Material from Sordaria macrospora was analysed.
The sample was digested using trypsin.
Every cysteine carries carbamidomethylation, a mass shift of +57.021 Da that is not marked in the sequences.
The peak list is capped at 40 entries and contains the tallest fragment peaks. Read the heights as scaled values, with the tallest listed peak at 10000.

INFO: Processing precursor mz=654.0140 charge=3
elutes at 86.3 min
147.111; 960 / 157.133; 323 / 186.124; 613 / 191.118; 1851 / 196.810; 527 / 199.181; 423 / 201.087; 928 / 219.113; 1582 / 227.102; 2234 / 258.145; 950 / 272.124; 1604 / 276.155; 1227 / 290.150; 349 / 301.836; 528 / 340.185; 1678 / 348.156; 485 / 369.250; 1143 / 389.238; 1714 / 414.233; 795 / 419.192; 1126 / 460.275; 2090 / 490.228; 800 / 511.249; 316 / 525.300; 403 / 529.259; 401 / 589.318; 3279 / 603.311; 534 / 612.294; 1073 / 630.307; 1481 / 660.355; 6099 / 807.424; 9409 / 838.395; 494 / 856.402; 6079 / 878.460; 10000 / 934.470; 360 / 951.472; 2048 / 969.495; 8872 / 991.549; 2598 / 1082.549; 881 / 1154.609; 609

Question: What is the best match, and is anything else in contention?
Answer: GKLDN(deam)TPELIAFAEALEK, probability 0.99

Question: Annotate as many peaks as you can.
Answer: 147.111 [y_1], 186.124 [b_2], 191.118 [AF-28 internal], 201.087 [AE internal], 219.113 [AF internal], 227.102 [PE internal], 258.145 [y_2-18], 272.124 [AEA internal], 276.155 [y_2], 290.150 [AFA internal], 340.185 [PEL internal], 348.156 [FAE internal], 389.238 [y_3], 414.233 [b_4], 419.192 [AFAE internal], 460.275 [y_4], 511.249 [b_5-18], 529.259 [b_5], 589.318 [y_5], 612.294 [b_6-18], 630.307 [b_6], 660.355 [y_6], 807.424 [y_7], 838.395 [b_8-18], 856.402 [b_8], 878.460 [y_8], 951.472 [b_9-18], 969.495 [b_9], 991.549 [y_9]

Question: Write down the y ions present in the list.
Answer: y1, y2, y3, y4, y5, y6, y7, y8 and y9.